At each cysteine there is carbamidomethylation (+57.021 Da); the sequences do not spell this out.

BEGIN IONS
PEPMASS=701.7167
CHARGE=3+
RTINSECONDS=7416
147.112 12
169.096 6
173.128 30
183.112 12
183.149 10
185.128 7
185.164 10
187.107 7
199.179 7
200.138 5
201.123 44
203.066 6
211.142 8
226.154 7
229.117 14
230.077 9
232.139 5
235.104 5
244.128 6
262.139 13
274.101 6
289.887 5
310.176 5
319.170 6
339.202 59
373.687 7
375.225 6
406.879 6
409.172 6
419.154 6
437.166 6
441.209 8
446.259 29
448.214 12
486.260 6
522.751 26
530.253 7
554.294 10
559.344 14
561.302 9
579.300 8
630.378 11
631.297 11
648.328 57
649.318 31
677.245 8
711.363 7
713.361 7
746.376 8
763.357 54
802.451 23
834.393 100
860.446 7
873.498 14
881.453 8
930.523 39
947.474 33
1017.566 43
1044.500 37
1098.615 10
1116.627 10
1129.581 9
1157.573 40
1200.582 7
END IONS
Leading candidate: VSADYLPLQVSGATAAIALDK
Certainty: 0.99
Modifications: none
Elemental formula: C94H155N23O31
Error: +1.1 ppm
Cleavages seen: 14 of 20
Neutral mass: 2102.128 Da
Peak annotations:
y1+ 147.112
y2+ 262.139
y3+ 375.225
y4+ 446.259
y5+ 559.344
y6+ 630.378
y8+ 802.451
y9+ 873.498
y10+ 930.523
y11+ 1017.566
y12+ 1116.627
b2+ 187.107
b6+ 649.318
b7+ 746.376
y2-H2O+ 244.128
y12-H2O+ 1098.615
b2-H2O+ 169.096
b6-H2O+ 631.297
int SAD 274.101
int PLQ 339.202
int SADY 437.166

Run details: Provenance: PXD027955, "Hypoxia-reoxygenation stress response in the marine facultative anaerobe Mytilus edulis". Sampled organism(s): Mytilus edulis. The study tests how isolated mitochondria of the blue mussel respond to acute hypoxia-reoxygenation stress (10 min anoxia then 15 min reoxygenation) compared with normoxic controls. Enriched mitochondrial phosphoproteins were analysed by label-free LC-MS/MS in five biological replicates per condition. Sample details: material: digestive gland mitochondria; extract: phosphoprotein enrichment; treatment: hypoxia-reoxygenation (10 min anoxia, 15 min reoxygenation). Digestion enzyme: trypsin. Tandem mass spectra were obtained on Q Exactive.